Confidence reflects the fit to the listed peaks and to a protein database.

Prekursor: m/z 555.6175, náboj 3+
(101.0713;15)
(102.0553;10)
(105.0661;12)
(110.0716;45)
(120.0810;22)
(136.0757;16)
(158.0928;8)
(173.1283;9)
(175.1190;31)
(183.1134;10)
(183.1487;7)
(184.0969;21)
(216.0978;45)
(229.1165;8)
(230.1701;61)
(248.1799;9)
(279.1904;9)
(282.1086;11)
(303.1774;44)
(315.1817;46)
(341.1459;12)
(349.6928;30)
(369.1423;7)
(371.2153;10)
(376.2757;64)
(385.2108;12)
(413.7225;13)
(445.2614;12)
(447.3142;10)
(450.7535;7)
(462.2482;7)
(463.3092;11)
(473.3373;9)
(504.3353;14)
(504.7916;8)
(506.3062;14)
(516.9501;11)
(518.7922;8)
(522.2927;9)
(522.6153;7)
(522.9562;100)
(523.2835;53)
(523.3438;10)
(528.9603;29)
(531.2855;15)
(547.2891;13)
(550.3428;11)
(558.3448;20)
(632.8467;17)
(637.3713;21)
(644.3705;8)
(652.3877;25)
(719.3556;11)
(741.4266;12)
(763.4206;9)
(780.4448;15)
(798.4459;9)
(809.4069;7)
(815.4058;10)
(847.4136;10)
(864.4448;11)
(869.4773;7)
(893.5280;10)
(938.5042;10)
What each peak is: 175.1190: y1, 303.1774: y3, 531.2855: y5, 644.3705: y6, 741.4266: y7, 371.2153: y7++, 798.4459: y8, 869.4773: y9, 315.1817: b3++, 158.0928: y1-NH3, 938.5042: y10-H3PO4, 349.6928: b4-H3PO4++, 385.2108: b5-H3PO4++, 413.7225: b6-H3PO4++, 462.2482: b7-H3PO4++, 518.7922: b8-H3PO4++, 632.8467: b10-H3PO4++, 522.9562: precursor-H3PO4+++, 101.0713: imm. Q, 230.1701: cleaved tag
Call: [TMT6plex]-RQDS[Phospho]AGPILDGAR
Confidence: 0.99
PTMs: a TMT 6/10/11-plex tag on the N-terminus and phosphorylation on S4; Monoisotopic mass: 1663.8246 Da; Mass error: +3.6 ppm; Intensity explained: 40%; Cleavages seen: 8 of 12; From protein: Cingulin-like protein 1 (Cgnl1, Q6AW69); Precursor neutral mass: 1663.831 Da

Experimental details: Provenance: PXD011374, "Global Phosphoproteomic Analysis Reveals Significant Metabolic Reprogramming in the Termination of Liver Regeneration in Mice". The analysed material came from Mus musculus. The sample: material: liver; extract: phosphopeptides (IMAC enrichment). The enzyme used for digestion was trypsin. Mass spectrometer Q Exactive Plus, fragmentation HCD.